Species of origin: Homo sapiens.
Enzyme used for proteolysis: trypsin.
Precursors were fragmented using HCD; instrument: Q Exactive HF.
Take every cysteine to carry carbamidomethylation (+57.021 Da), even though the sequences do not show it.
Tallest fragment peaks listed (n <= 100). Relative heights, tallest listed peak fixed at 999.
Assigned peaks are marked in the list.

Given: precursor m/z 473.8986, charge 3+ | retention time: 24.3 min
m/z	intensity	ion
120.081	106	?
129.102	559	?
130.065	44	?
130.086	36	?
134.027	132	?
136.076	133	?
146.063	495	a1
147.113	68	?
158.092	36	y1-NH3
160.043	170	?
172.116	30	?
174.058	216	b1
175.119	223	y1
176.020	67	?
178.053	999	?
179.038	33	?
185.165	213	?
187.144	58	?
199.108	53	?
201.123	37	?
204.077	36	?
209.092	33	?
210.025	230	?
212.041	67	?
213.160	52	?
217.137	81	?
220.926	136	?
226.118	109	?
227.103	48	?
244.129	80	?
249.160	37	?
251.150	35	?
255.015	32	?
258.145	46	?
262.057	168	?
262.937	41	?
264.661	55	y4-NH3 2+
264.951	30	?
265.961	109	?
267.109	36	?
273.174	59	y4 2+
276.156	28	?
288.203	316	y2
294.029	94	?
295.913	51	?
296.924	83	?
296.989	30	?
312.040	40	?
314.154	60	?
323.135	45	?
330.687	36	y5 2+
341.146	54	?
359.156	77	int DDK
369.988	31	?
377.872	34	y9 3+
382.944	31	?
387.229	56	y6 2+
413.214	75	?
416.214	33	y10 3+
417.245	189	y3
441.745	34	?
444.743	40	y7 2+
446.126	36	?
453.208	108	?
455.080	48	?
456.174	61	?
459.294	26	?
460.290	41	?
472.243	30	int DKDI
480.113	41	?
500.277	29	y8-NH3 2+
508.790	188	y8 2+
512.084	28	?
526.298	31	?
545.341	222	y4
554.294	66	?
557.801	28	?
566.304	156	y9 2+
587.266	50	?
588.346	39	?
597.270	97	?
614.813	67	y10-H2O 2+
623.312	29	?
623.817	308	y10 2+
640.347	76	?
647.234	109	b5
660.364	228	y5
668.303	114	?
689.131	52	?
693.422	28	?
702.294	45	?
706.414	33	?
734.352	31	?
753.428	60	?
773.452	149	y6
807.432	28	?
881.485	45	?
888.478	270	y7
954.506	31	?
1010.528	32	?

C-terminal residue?
R, that is, arginine.

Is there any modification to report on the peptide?
Yes, list acetylation on the N-terminus.

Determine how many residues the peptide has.
11 residues long.

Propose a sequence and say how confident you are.
(+42.01)-MDDKDIDKELR (near certain)